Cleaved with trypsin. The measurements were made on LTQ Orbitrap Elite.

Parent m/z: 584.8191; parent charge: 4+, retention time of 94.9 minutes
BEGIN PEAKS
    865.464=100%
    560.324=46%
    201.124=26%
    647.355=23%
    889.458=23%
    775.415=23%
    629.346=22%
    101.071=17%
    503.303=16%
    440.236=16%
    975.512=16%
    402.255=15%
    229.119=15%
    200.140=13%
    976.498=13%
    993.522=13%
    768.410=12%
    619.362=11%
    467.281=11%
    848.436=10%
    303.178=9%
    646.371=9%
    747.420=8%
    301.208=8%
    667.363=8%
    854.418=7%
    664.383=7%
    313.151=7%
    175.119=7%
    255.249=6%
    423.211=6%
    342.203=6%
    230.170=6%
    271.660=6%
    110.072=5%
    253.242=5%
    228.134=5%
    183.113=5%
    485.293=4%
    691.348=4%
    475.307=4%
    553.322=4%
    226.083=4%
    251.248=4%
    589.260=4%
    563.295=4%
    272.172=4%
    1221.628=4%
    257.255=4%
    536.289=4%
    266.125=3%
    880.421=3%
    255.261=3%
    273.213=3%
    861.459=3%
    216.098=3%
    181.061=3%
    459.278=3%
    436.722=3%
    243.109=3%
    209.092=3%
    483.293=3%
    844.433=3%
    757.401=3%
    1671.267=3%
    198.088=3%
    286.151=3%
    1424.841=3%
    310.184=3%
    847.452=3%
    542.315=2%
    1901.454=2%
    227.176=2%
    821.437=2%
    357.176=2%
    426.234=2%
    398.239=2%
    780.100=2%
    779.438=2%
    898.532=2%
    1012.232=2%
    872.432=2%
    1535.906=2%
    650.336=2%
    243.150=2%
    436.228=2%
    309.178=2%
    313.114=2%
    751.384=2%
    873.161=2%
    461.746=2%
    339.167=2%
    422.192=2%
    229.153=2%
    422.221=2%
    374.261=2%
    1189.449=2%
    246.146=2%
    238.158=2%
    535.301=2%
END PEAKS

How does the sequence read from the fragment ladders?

Precursor: m/z 584.8191; charge: 4+; neutral mass: 2335.247 Da.

y ladder from the C-terminus, baseline water + proton = 19.018:
y1 175.119: +156.101 = R
y2 303.178: +128.059 = Q
y3 440.236: +137.058 = H
y4 553.322: +113.086 = L/I
y5 667.363: +114.041 = N
y6 768.410: +101.047 = T
y7 865.464: +97.054 = P
y8 993.522: +128.058 = Q
y10 1221.628: +228.106 = a mass that would fit D + L/I, or E + V, or M + P
Last y ion to MH+: 1114.63 = an unread stretch

Reading the b ions from the N-terminus, with a proton (1.007) as the start:
b1 301.208: +300.201 = A with the terminal +229.16
b2 402.255: +101.047 = T
b3 503.303: +101.048 = T
b4 560.324: +57.021 = G
b5 647.355: +87.031 = S
b6 775.415: +128.060 = Q
b7 889.458: +114.043 = N

Between the cleavages of b 889.458 and y 1221.628, by the precursor mass: 226.18 = perhaps L/I + L/I

Partial sequence: (+229.16)-ATTGSQN(226.18 Da)(228.106 Da)QPTNLHQR. Mass does not tell L from I, so L stands for either.

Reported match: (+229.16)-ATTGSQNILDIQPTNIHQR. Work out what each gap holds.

- IL: calculated 226.168, observed 226.18
- DI: calculated 228.111, observed 228.106
The peptide's calculated mass is 2335.245 Da.

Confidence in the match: very strong
Annotated peaks:
* 175.119 = y(1)
* 303.178 = y(2)
* 440.236 = y(3)
* 553.322 = y(4)
* 667.363 = y(5)
* 768.410 = y(6)
* 865.464 = y(7)
* 993.522 = y(8)
* 1221.628 = y(10)
* 301.208 = b(1)
* 402.255 = b(2)
* 503.303 = b(3)
* 560.324 = b(4)
* 647.355 = b(5)
* 775.415 = b(6)
* 889.458 = b(7)
* 286.151 = y(2)-17
* 423.211 = y(3)-17
* 536.289 = y(4)-17
* 650.336 = y(5)-17
* 751.384 = y(6)-17
* 847.452 = y(7)-18
* 848.436 = y(7)-17
* 975.512 = y(8)-18
* 976.498 = y(8)-17
* 485.293 = b(3)-18
* 542.315 = b(4)-18
* 629.346 = b(5)-18
* 757.401 = b(6)-18
* 872.432 = b(7)-17
* 273.213 = a(1)
* 374.261 = a(2)
* 475.307 = a(3)
* 619.362 = a(5)
* 747.420 = a(6)
* 861.459 = a(7)
* 198.088 = internal-SQ-18
* 200.140 = internal-NI-28
* 201.124 = internal-LD-28
* 216.098 = internal-SQ
* 227.176 = internal-IL
* 228.134 = internal-NI
* 229.119 = internal-LD
* 243.109 = internal-QN
* 266.125 = internal-HQ
* 313.151 = internal-PTN
* 342.203 = internal-ILD
* 357.176 = internal-DIQ
* 426.234 = internal-PTNI
* 563.295 = internal-PTNIH
* 691.348 = internal-PTNIHQ
* 101.071 = imm. Q
* 110.072 = imm. H
* 230.170 = cleaved tag